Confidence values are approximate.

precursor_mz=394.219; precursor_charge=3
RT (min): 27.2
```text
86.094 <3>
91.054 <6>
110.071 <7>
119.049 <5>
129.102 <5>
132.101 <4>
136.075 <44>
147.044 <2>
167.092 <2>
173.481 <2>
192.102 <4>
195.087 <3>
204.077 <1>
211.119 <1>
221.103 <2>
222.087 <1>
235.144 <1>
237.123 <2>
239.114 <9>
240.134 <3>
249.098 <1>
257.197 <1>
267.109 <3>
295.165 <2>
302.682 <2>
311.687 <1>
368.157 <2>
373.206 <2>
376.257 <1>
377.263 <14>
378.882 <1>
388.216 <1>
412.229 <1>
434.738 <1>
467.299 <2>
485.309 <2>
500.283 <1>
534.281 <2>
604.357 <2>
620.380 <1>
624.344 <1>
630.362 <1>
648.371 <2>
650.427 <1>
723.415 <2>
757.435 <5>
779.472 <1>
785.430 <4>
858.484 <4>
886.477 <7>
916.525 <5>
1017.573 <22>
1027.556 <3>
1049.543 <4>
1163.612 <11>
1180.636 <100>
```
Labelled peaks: y1 +L (132.101), y2 +Y (295.165), y5 +KKV (650.427), y6 +E (779.472), y7 +H (916.525), y8 +T (1017.573), b7 (886.477), b8 +Y (1049.543), y8-H2O^2 (500.283), b7-H2O^2 (434.738), a2 (237.123), a7 (858.484), prec-H2O^3 (388.216), prec (1180.636), int(THE) (368.157), int(EKKV) (485.309), imm(L/I) (86.094), imm(H) (110.071), imm(Y) (136.075)
Proposed peptide: YTHEKKVYL, high, 99%
Formula: C56H85N13O15
Calculated mass: 1179.6288 Da
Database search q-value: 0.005
From protein: Nucleolar transcription factor 1 (UBTF, P17480)
Organism: Homo sapiens

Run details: Sample organism: Homo sapiens. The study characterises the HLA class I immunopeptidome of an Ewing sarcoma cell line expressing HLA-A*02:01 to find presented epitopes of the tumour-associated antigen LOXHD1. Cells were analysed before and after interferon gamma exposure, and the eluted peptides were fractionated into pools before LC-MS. Sample details: run type: fraction series; strain: SK-N-MC expressing HLA-A*02:01; material: cells; health: Ewing sarcoma; treatment: untreated; extract: HLA class I peptides (bb7.2 immunoprecipitation); fraction: 5. Undigested sample; no protease applied. The spectra were recorded on Orbitrap Fusion.